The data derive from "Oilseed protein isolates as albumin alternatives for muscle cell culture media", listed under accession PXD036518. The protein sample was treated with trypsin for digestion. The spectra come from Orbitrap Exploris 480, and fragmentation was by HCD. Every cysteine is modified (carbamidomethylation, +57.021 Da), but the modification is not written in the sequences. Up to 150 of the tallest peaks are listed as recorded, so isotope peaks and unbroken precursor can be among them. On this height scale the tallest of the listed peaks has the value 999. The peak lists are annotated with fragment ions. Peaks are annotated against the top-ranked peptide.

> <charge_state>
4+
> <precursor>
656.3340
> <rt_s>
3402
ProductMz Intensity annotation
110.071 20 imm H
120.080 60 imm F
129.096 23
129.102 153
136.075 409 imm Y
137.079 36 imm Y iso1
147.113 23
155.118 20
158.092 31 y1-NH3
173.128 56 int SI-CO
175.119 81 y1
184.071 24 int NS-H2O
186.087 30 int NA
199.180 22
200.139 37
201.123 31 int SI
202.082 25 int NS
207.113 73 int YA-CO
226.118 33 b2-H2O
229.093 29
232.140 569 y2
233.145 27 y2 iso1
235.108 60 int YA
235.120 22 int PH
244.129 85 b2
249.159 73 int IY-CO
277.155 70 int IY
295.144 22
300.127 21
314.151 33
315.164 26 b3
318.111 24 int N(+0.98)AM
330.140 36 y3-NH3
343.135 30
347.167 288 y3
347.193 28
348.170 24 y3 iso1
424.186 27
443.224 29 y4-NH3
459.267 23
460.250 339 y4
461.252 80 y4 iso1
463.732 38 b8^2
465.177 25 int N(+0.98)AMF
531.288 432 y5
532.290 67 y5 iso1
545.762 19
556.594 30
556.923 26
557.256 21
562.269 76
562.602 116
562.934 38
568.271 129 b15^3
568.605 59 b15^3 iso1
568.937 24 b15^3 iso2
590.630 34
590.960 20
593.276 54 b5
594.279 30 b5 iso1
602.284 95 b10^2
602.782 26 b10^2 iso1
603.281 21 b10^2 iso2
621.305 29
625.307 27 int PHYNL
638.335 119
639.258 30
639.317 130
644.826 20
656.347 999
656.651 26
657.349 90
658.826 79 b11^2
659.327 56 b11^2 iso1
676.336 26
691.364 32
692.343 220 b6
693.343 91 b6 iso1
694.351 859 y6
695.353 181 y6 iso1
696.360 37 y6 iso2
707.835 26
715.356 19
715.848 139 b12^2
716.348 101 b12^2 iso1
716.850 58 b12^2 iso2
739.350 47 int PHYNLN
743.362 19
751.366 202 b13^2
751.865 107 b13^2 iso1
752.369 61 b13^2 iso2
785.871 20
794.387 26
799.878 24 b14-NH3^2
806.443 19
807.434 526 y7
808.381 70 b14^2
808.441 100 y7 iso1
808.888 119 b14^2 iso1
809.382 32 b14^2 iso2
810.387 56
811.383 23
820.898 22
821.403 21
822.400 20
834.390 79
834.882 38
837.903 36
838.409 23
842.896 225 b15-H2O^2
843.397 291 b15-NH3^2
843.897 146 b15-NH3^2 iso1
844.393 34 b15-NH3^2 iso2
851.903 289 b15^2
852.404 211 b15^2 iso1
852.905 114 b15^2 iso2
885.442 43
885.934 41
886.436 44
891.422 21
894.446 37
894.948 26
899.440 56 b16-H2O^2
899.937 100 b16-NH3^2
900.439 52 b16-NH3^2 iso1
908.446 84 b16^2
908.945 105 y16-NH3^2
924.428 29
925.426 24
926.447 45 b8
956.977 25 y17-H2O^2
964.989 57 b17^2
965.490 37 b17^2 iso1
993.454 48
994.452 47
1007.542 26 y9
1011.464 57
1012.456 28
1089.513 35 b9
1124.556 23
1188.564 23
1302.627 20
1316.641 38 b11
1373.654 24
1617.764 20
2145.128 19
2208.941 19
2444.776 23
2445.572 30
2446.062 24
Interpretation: KN(+0.98)AMFVPHYNLNANSIIYALN(+0.98)GR (prob. 99%)
Monoisotopic mass: 2621.3060 Da
Precursor mass error: +0.3 ppm
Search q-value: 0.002
Stretches of unproven order: K1-N2, M4-F5, P7-H8